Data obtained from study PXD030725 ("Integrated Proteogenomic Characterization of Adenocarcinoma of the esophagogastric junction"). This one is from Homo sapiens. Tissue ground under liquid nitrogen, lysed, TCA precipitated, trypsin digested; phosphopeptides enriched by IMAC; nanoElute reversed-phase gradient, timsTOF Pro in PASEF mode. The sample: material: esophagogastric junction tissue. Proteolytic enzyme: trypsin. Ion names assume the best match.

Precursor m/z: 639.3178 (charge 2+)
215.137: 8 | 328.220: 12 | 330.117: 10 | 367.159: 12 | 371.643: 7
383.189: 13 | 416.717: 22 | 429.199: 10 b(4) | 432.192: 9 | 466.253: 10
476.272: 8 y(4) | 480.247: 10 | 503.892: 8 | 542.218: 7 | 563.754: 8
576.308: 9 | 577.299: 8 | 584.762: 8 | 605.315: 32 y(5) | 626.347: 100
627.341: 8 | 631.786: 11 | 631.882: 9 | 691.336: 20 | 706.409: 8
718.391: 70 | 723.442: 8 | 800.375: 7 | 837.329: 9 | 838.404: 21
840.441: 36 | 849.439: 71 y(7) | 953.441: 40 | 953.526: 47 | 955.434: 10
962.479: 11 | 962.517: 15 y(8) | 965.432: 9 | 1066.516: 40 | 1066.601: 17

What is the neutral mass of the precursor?
Taking the proton mass 1.00728 off the m/z and then multiplying by 2 gives 1276.621 Da.

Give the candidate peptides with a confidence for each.
EDALMLELDTK
ID confidence: 0.99
Lower-ranked matches: -

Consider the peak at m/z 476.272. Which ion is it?
What appears at m/z 476.272 is y(4), namely the last 4 residues (LDTK), charge 1+.

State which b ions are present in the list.
b4.

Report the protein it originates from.
Mucin-2 (MUC2, Q02817), residues 150 to 160.

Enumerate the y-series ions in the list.
y4, y5, y7 and y8.